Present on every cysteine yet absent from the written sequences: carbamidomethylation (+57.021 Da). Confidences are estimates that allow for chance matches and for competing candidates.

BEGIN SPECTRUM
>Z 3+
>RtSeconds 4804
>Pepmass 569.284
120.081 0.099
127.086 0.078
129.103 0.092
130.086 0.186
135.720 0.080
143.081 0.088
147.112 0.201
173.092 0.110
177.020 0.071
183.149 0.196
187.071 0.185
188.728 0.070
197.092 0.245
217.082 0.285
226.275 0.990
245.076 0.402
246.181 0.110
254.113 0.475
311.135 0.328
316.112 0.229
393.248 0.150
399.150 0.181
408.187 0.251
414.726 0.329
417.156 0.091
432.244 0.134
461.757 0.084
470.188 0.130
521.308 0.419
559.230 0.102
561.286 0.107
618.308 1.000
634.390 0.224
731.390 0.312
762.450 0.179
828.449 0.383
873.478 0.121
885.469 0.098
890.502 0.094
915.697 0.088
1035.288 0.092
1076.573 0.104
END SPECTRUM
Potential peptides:
- DEATAAAGEQQLGAFVK: very strong, 99%
Backbone bonds with an ion: 12 of 16; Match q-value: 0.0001; Source protein: Uncharacterized protein (CHLRE_18g749797v5, A0A2K3CNK3); Position in protein: 488-504; Protein's organism: Chlamydomonas reinhardtii
Matched peaks: 521.308 y_5 | 245.076 b_2 | 731.390 y_15(2+) | 217.082 a_2 | 316.112 b_3 | 634.390 y_6 | 147.112 y_1 | 130.086 y_1-NH3 | 399.150 b_4-H2O | 762.450 y_7 | 393.248 y_3 | 470.188 b_5-H2O | 873.478 y_8-NH3 | 246.181 y_2 | 1076.573 y_10 | 559.230 b_6 | 120.081 imm F | 890.502 y_8 | 129.103 y_1-H2O | 417.156 b_4

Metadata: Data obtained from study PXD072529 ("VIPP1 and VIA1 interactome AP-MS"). Species in the dataset: Synechocystis sp. PCC 6803 and Chlamydomonas reinhardtii. Digitonin lysis, anti-VIPP1 (Protein A Dynabeads) or anti-FLAG M2 immunoprecipitation, SDS-PAGE, in-gel reduction, alkylation and trypsin digestion; nano-LC C18 with Orbitrap Exploris 480 FAIMS DDA or Orbitrap Astral DIA. Sample details: extract: co-immunoprecipitation eluate, in-gel trypsin digest. The proteins underwent trypsin digestion. Spectra were acquired by HCD fragmentation.